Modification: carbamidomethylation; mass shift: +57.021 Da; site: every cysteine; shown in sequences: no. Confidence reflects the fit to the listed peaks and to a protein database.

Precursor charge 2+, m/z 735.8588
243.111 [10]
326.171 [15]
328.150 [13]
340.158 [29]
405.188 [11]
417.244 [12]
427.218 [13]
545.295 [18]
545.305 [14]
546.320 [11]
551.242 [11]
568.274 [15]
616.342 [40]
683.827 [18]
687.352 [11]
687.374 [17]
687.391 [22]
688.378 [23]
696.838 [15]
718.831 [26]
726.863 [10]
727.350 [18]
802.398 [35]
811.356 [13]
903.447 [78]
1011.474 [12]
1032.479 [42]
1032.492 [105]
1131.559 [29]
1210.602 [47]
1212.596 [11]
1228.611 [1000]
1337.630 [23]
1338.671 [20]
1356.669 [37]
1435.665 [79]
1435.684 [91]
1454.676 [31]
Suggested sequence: NQPVETDAAQQAAK
Reliability: confident
Formula: C60H99N19O24 | Precursor mass error: -5.4 ppm | Intensity explained: 77% | Cleavages seen: 10 of 13 | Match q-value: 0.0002 | Source protein: Uncharacterized protein (B7Z12_06005, A0A258DA20) | Taxon: Caulobacter vibrioides | Measured neutral mass: 1469.703 Da
Peaks accounted for: b_2 (243.111), internal PVE (326.171), b_3 (340.158), y_4 (417.244), internal PVET (427.218), y_5 (545.305), b_5-NH3 (551.242), b_5 (568.274), y_6 (616.342), y_7 (687.374), parent-H2O++ (726.863), parent-NH3++ (727.350), y_8 (802.398), y_9 (903.447), y_10 (1032.492), y_11 (1131.559), y_12-H2O (1210.602), y_12 (1228.611), y_13-H2O (1338.671), y_13 (1356.669)

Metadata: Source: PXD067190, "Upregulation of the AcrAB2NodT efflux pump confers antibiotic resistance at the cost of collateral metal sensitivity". The material is from Caulobacter vibrioides. Exponential cultures treated 1 h with 190 µM CuSO4, fixed in paraformaldehyde, lysed by cell disruption with SDS; FASP digestion; nanoElute C18 nano-LC on timsTOF Pro with PASEF acquisition. The sample: material: whole cells (total protein fraction). Proteins were proteolysed with trypsin. Tandem mass spectra were obtained on timsTOF Pro.